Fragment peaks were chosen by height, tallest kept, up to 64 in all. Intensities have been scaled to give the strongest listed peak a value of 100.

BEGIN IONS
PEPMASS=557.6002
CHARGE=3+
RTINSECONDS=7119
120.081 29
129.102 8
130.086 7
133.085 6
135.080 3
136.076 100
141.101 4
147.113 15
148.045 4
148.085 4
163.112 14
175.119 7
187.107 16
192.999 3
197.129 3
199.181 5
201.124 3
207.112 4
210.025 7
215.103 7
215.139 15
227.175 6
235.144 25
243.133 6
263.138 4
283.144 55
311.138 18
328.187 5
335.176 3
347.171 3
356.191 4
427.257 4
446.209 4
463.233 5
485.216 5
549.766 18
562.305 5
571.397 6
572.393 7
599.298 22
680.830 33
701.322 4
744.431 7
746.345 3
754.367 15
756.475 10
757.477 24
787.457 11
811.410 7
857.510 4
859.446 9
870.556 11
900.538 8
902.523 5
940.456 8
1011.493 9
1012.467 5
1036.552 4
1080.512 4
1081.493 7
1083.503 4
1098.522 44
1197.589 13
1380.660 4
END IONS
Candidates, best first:
1. YFYVSAEQVVQGMK + a sodium ion in place of a proton (+21.982 Da) (site open) (prob. 90%)
Protein: Thioredoxin domain-containing protein 12 (TXNDC12, O95881)
Residues: 139-152
Organism: Homo sapiens
Neutral mass: 1669.779 Da
Assigned peaks: y1 147.113; y3 335.176; y4 463.233; y5 562.305; y8 940.456; y9 1011.493; y10 1098.522; y10++ 549.766; y11 1197.589; y11++ 599.298; y12++ 680.830; y13++ 754.367; b2 311.138; y1-H2O 129.102; y1-NH3 130.086; y10-H2O 1080.512; y10-NH3 1081.493; a2 283.144; a3 446.209; VS internal 187.107; YV-CO internal 235.144; YV internal 263.138; immonium F 120.081; immonium Y 136.076

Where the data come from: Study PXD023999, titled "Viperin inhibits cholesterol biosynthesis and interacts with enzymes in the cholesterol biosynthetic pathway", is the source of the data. This one is from Homo sapiens. Conditions of this sample: strain: HEK293T; material: cells; genotype: 3x-FLAG empty vector; treatment: anti-FLAG pull-down; extract: anti-FLAG immunoprecipitation. Cleaved with trypsin. Which instrument and fragmentation? Orbitrap Fusion and HCD.